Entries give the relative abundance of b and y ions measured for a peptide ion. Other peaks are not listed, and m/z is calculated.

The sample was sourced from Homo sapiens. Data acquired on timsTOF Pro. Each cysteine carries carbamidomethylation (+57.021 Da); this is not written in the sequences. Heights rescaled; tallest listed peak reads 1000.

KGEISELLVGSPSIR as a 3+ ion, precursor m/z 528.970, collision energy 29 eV
428.250	140 = b4
515.282	553 = b5
559.320	620 = y5
616.341	955 = y6
644.325	402 = b6
715.410	625 = y7
757.409	1000 = b7
870.493	531 = b8
941.578	78 = y9
1026.583	397 = b10

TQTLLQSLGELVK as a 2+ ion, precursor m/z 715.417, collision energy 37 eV
230.114	800 = b2
331.161	754 = b3
545.329	800 = y5
658.413	438 = y6
745.445	938 = y7
873.504	1000 = y8
986.588	715 = y9
1099.672	715 = y10
1200.720	723 = y11

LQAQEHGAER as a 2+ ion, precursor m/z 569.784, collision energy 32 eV
569.279	764 = y5
570.288	1000 = b5
698.322	662 = y6
764.369	599 = b7
897.417	543 = y8
1025.476	417 = y9

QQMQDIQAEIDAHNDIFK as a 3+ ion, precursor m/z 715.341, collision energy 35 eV
388.165	557 = b3
480.233	449 = y8++
522.292	357 = y4
601.296	503 = y10++
631.250	373 = b5
636.815	708 = y11++
700.844	562 = y12++
744.334	487 = b6
773.394	265 = y6
814.899	346 = y14++
844.431	492 = y7
878.929	497 = y15++
944.449	741 = y16++
959.458	1000 = y8
1072.542	735 = y9
1201.585	411 = y10
1272.622	319 = y11

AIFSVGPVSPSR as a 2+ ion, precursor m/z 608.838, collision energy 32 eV
419.229	570 = b4
446.236	805 = y4
545.304	785 = y5
642.357	1000 = y6
672.372	154 = b7
699.378	879 = y7
798.447	705 = y8
885.479	483 = y9
1032.547	624 = y10

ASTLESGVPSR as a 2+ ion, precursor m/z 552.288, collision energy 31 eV
260.124	770 = b3
359.204	565 = y3
515.294	383 = y5
589.283	370 = b6
602.326	1000 = y6
731.368	457 = y7
844.452	565 = y8
945.500	217 = y9

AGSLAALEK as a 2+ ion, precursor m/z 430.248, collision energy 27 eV
216.098	1000 = b3
389.239	376 = y3
460.277	800 = y4
531.314	864 = y5
644.398	832 = y6
731.430	648 = y7
788.451	656 = y8

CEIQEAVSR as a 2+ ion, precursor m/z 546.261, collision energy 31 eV
262.151	572 = y2
290.081	970 = b2
361.219	572 = y3
403.165	416 = b3
432.257	717 = y4
561.299	488 = y5
689.358	1000 = y6
802.442	868 = y7

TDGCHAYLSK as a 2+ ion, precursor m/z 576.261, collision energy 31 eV
217.082	442 = b2
234.145	248 = y2
274.103	207 = b3
347.229	236 = y3
434.134	142 = b4
510.292	437 = y4
571.193	239 = b5
581.329	1000 = y5
642.230	906 = b6
718.388	478 = y6
805.293	926 = b7
878.419	271 = y7
918.377	407 = b8
935.440	381 = y8
1005.409	29 = b9
1050.467	133 = y9

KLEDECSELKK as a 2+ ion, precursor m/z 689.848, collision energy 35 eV
371.229	1000 = b3
615.298	454 = b5
764.397	866 = y6
775.329	655 = b6
893.440	471 = y7
1008.467	714 = y8
1137.509	328 = y9
1232.583	723 = b10
1250.593	504 = y10

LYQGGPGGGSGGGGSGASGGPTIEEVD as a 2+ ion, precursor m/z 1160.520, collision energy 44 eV
233.113	867 = y2
362.156	837 = y3
405.213	393 = b3
462.235	437 = b4
491.198	1000 = y4
519.256	652 = b5
604.282	889 = y5
673.330	593 = b7
730.352	844 = b8
787.373	459 = b9
802.383	355 = y7
859.404	415 = y8
874.405	896 = b10
916.426	696 = y9
931.427	274 = b11
988.448	415 = b12
1003.458	163 = y10
1045.470	481 = b13
1102.491	326 = b14
1131.516	274 = y12
1189.523	556 = b15
1218.548	689 = y13
1246.545	459 = b16
1275.570	393 = y14
1317.582	519 = b17
1404.614	67 = b18
1461.635	304 = b19
1590.688	185 = y19